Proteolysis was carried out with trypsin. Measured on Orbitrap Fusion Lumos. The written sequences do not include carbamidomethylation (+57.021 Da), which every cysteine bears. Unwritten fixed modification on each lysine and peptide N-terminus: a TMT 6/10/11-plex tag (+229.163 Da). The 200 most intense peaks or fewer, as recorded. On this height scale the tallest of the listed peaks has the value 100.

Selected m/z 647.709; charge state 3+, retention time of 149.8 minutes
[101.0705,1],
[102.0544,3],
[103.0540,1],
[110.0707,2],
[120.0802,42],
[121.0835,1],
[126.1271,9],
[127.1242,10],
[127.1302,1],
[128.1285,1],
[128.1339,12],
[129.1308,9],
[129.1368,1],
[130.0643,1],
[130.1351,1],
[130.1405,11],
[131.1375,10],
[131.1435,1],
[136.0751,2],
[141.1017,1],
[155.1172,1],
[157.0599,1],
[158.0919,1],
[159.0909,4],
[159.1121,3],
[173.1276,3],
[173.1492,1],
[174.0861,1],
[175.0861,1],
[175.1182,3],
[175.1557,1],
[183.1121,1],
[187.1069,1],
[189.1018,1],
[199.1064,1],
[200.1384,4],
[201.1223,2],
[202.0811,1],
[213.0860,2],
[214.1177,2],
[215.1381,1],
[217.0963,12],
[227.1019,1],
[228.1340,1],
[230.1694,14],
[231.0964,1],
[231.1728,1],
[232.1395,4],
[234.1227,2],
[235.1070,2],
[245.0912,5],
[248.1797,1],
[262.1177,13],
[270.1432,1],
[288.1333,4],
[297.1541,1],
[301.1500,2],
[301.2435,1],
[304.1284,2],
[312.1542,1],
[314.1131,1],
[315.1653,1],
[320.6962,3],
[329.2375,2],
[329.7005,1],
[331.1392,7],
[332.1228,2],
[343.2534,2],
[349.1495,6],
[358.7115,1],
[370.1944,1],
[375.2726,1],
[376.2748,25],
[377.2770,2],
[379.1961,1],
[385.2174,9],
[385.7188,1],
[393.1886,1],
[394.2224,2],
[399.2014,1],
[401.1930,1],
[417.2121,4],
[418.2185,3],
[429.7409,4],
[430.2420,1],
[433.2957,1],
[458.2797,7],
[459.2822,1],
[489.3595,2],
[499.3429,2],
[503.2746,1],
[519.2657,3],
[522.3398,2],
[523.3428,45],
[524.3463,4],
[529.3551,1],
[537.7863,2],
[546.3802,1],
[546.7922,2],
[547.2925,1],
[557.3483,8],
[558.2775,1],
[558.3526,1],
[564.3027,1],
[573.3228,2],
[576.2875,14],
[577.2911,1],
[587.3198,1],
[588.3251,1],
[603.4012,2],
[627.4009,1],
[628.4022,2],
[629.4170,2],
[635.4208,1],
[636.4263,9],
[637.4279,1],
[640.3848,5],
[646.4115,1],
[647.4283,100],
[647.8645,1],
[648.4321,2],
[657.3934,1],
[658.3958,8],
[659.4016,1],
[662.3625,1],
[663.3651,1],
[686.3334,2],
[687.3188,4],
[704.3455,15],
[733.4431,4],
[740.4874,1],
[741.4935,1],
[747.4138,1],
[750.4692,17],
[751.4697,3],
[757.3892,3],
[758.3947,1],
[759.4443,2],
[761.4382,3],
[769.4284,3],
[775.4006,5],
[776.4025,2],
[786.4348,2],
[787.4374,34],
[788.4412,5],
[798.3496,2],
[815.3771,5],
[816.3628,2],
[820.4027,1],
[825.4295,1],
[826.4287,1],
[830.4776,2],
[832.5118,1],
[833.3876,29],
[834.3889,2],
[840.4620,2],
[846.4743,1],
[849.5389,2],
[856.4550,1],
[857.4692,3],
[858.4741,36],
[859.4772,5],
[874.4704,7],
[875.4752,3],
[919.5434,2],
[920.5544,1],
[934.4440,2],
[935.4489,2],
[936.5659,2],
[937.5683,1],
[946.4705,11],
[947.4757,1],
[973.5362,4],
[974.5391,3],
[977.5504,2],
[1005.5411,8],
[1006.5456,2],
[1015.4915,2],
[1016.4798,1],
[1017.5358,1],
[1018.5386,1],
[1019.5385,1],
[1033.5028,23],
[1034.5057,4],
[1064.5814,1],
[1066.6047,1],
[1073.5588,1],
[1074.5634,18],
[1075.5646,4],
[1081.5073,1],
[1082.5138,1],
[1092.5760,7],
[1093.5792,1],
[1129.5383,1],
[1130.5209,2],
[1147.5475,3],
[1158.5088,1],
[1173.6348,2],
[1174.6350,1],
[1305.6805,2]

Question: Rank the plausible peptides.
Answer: VEVTEAFSVNIFK [0.99]

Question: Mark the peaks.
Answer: 102.0544 Imm-E, 120.0802 Imm-F, 121.0835 Imm-F iso1, 126.1271 reporter, 127.1242 reporter, 127.1302 reporter, 128.1285 reporter, 128.1339 reporter, 129.1308 reporter, 129.1368 reporter, 130.1351 reporter, 130.1405 reporter, 131.1375 reporter, 131.1435 reporter, 159.1121 int SV-CO, 173.1276 int VT-CO, 183.1121 int VT-H2O, 187.1069 int SV, 200.1384 int NI-CO, 201.1223 int VT, 213.0860 int TE-H2O, 214.1177 int VN, 217.0963 int FS-H2O, 228.1340 int NI, 230.1694 cleaved tag, 231.0964 int TE, 231.1728 cleaved tag iso1, 235.1070 int FS, 301.1500 int SVN, 301.2435 a1, 329.2375 b1, 376.2748 y1, 377.2770 y1 iso1, 458.2797 b2, 459.2822 b2 iso1, 523.3428 y2, 524.3463 y2 iso1, 529.3551 a3, 557.3483 b3, 558.3526 b3 iso1, 636.4263 y3, 637.4279 y3 iso1, 640.3848 b4-H2O, 658.3958 b4, 659.4016 b4 iso1, 733.4431 y4-NH3, 750.4692 y4, 751.4697 y4 iso1, 759.4443 a5, 769.4284 b5-H2O, 787.4374 b5, 788.4412 b5 iso1, 830.4776 a6, 832.5118 y5-NH3, 840.4620 b6-H2O, 849.5389 y5, 858.4741 b6, 859.4772 b6 iso1, 919.5434 y6-NH3, 920.5544 y6-NH3 iso1, 936.5659 y6, 937.5683 y6 iso1, 977.5504 a7, 1005.5411 b7, 1006.5456 b7 iso1, 1064.5814 a8, 1066.6047 y7-NH3, 1074.5634 b8-H2O, 1075.5646 b8-H2O iso1, 1092.5760 b8, 1093.5792 b8 iso1, 1173.6348 b9-H2O, 1174.6350 b9-H2O iso1, 1305.6805 b10

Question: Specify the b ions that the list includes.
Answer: b1, b2, b3, b4, b5, b6, b7, b8 and b10.

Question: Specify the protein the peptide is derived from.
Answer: Lysosome-associated membrane glycoprotein 1 (LAMP1, A0ABI8A9Y9), residues 364 to 376.